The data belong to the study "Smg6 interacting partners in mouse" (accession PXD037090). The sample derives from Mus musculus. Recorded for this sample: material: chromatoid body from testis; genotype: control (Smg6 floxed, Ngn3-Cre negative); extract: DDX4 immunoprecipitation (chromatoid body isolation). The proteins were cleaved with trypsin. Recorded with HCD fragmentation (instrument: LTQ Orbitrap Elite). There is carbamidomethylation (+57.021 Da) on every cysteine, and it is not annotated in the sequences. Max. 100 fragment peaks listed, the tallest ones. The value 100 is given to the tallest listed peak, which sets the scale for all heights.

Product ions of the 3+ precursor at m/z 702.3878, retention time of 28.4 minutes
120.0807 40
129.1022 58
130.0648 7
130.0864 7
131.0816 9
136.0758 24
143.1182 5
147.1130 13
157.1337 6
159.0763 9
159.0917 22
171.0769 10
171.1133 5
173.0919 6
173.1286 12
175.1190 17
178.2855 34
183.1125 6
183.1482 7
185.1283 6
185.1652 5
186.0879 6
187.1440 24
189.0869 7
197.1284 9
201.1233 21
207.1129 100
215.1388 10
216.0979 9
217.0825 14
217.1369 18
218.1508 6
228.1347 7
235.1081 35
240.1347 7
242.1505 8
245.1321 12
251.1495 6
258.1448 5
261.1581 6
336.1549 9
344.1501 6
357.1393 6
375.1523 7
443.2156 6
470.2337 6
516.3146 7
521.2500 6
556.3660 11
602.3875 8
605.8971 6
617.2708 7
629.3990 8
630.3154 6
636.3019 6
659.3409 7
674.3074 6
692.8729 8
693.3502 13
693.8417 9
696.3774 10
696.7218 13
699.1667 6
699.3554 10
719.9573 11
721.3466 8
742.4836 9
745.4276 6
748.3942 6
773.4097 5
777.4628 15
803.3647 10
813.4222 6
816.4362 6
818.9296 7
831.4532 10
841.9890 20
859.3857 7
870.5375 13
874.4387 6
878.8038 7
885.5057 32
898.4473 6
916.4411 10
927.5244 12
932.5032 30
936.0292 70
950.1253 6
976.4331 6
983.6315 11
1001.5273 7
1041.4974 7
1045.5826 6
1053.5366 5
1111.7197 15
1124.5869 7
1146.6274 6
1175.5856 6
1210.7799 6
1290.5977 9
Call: SFTSEDDLVKLQILNLAAK
Posterior probability: 99%
Modifications: none | Molecular formula: C94H157N23O31 | Monoisotopic mass: 2104.1416 Da | Bond coverage: 14 of 18 | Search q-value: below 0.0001 | From protein: AP-3 complex subunit beta-1 (Ap3b1, Q9Z1T1) | Species: Mus musculus | Observed mass: 2104.142 Da
Annotation: y1 = 147.11, y2 = 218.15, y5 = 516.31, y6 = 629.40, y7 = 742.48, y8 = 870.54, y9 = 983.63, y10 = 1111.72, y10 2+ = 556.37, y11 = 1210.78, y11 2+ = 605.90, y13 2+ = 719.96, y14 2+ = 777.46, y15 2+ = 841.99, y16 2+ = 885.51, y17 2+ = 936.03, b2 = 235.11, b3 = 336.15, y1-H2O = 129.10, y1-NH3 = 130.09, y2-NH3 = 201.12, y17-NH3 2+ = 927.52, b9-H2O = 976.43, a2 = 207.11, prec-H2O 3+ = 696.38, prec-NH3 3+ = 696.72, int. LA-CO = 157.13, int. TS-H2O = 171.08, int. LA = 185.13, int. TS = 189.09, int. SE = 217.08, int. LN = 228.13, int. LQ = 242.15, int. DDLV = 443.22, imm. F = 120.08